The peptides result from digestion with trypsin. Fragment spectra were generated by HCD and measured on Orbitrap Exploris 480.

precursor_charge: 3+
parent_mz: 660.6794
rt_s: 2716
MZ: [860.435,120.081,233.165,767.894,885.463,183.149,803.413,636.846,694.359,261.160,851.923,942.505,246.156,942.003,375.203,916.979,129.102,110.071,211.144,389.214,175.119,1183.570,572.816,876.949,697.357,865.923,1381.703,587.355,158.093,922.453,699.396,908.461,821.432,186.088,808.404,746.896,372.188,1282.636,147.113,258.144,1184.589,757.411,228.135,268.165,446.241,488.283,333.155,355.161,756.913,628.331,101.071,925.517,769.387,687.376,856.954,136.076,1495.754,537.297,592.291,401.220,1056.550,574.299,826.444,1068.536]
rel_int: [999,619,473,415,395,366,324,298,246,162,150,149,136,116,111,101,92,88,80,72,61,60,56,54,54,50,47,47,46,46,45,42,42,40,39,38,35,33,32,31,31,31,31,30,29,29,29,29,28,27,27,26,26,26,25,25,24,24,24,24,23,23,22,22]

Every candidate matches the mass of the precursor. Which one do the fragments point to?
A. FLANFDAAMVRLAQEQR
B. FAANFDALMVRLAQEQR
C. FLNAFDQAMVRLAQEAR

Answer: C (FLNAFDQAMVRLAQEAR). How many b and y ions does each candidate match? 8 for A, 2 for B and 15 for C.

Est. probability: 99%
Assignments: 101.07 [Q immonium], 120.08 [F immonium], 158.09 [y1-NH3], 175.12 [y1], 186.09 [internal NA], 228.14 [internal LN], 233.17 [a2], 246.16 [y2], 261.16 [b2], 333.16 [internal NAF], 375.20 [b3], 446.24 [b4], 537.30 [y9²⁺], 572.82 [y10²⁺], 574.30 [y5], 628.33 [y11-NH3²⁺], 636.85 [y11²⁺], 687.38 [y6], 694.36 [y12²⁺], 767.89 [y13²⁺], 803.41 [b14²⁺], 851.92 [y15-NH3²⁺], 860.44 [y15²⁺], 908.46 [y16-NH3²⁺], 916.98 [y16²⁺], 925.52 [y8-NH3]